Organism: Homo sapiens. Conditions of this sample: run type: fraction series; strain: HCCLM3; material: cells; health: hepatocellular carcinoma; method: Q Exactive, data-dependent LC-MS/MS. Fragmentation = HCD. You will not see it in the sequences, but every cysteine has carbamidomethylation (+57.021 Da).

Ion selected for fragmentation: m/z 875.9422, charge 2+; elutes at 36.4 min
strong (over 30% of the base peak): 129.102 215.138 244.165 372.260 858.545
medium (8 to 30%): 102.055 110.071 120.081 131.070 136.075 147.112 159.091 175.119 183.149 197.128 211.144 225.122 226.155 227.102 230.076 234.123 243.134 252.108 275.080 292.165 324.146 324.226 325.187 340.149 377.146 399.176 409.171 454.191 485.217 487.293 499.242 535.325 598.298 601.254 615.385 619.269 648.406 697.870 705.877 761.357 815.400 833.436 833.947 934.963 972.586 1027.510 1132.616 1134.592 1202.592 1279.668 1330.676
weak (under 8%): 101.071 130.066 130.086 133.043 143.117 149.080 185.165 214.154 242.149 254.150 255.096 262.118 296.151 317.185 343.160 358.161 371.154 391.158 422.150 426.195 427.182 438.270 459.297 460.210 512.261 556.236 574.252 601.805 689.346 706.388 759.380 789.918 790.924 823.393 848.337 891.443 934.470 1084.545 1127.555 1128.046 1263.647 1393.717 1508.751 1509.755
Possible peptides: {"ELDNFCNPIIYKPK": 0.99}
Elemental formula: C80H123N19O23S; Bond coverage: 10 of 13; Residues whose order the peaks leave open: E1-L2, N4-F5, P8-I9
Explained peaks:
mz,ion
102.055,a1
120.081,imm F
129.102,y1-H2O
130.086,y1-NH3
133.043,imm C(cam)
136.075,imm Y
147.112,y1
183.149,PI-CO internal
211.144,PI internal
215.138,a2
225.122,b2-H2O
226.155,y2-H2O
230.076,DN internal
234.123,NF-CO internal
243.134,b2
244.165,y2
262.118,NF internal
275.080,CN internal
292.165,YK internal
324.226,PII internal
325.187,NPI internal
340.149,b3-H2O
343.160,LDN internal
358.161,b3
372.260,y3
377.146,DNF internal
422.150,NFC internal
438.270,NPII internal
454.191,b4-H2O
485.217,CNPI internal
487.293,PIIY internal
535.325,y4
601.254,b5-H2O
615.385,PIIYK internal
619.269,b5
648.406,y5
858.545,y7
972.586,y8
1132.616,y9
1393.717,y11
1508.751,y12